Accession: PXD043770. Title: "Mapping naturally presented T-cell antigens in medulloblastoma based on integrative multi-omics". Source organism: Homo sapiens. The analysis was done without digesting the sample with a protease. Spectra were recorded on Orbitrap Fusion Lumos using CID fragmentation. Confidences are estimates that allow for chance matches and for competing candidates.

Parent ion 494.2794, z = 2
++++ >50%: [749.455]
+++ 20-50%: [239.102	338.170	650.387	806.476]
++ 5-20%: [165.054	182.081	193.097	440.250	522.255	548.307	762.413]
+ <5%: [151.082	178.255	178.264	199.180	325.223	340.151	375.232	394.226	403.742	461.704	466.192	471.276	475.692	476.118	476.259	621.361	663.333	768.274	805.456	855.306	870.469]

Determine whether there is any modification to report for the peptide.
No modifications to list.

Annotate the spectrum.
{"y1 +Y": 182.081, "y2 +G": 239.102, "y3 +V": 338.170, "y5 +PI": 548.307, "y6 +D": 663.333, "b3 +KPV": 325.223, "b4 +D": 440.250, "b6 +PI": 650.387, "b7 +V": 749.455, "b7(2+)": 375.232, "b8 +G": 806.476, "b8(2+)": 403.742, "internal-PVDPIV": 621.361}

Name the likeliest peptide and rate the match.
KPVDPIVGY 99%

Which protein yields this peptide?
Collagen alpha-1(XII) chain (COL12A1, Q99715), residues 47 to 55.

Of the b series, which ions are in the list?
b3, b4, b6, b7 and b8.

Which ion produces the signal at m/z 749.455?
m/z 749.455 is assigned as b7, that is, the first 7 residues (KPVDPIV), charge 1+.